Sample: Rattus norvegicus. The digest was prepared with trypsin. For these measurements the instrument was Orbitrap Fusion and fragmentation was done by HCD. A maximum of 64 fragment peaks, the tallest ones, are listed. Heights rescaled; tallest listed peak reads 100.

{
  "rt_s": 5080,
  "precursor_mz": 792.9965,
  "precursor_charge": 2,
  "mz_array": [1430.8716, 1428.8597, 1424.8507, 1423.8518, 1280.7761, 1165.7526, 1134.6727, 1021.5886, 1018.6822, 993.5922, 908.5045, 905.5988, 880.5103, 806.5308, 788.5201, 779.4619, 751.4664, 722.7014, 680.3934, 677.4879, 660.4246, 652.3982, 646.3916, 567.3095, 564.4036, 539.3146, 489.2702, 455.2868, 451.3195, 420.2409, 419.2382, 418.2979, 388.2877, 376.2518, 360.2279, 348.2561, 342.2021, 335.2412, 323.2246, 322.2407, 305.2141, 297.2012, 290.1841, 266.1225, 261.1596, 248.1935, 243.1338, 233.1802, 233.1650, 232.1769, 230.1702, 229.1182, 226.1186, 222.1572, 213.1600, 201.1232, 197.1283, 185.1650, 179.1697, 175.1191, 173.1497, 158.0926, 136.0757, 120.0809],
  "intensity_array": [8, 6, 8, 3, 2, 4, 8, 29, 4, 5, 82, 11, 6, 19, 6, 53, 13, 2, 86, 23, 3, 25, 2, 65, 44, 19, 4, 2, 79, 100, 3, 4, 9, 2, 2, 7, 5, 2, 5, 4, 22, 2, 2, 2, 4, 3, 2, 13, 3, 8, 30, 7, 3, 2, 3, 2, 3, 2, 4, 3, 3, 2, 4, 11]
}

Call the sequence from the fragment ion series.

For precursor m/z 792.9965 and charge 2+: neutral mass 1583.978 Da.

Start at 19.018 (water plus a proton) and follow the y series from the C-terminus:
y1 451.3195: +432.3017 = K(+304.21)
y2 564.4036: +113.0841 = L/I
y3 677.4879: +113.0843 = L/I
y4 806.5308: +129.0429 = E
y5 905.5988: +99.0680 = V
y6 1018.6822: +113.0834 = L/I
y7 1165.7526: +147.0704 = F
From: last y ion; to: whole peptide (MH+); difference: 419.23 = D with the terminal +304.21

b ladder (N-terminus first), start = proton (1.007):
b1 420.2409: +419.2336 = D with the terminal +304.21
b2 567.3095: +147.0686 = F
b3 680.3934: +113.0839 = L/I
b4 779.4619: +99.0685 = V
b5 908.5045: +129.0426 = E
b6 1021.5886: +113.0841 = L/I
b7 1134.6727: +113.0841 = L/I
MH+ less water exceeds the last b ion by 432.30, corresponding to K(+304.21)

Result: (+304.21)-DFLVEILK(+304.21), 1583.978 Da (calculated). Note that the steps do not separate L from I.

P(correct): 99%
Identified fragments:
imm(F) 120.0809
internal-LV-CO 185.1650
internal-VE-CO 201.1232
internal-LV 213.1600
internal-VE 229.1182
internal-FL-CO 233.1650
internal-EI 243.1338
internal-FL 261.1596
tag ion 305.2141
internal-LVE 342.2021
internal-FLV 360.2279
b1 420.2409
y1 451.3195
internal-LVEI 455.2868
internal-FLVE 489.2702
a2 539.3146
y2 564.4036
b2 567.3095
a3 652.3982
y3 677.4879
b3 680.3934
a4 751.4664
b4 779.4619
y4-H2O 788.5201
y4 806.5308
a5 880.5103
y5 905.5988
b5 908.5045
a6 993.5922
y6 1018.6822
b6 1021.5886
b7 1134.6727
y7 1165.7526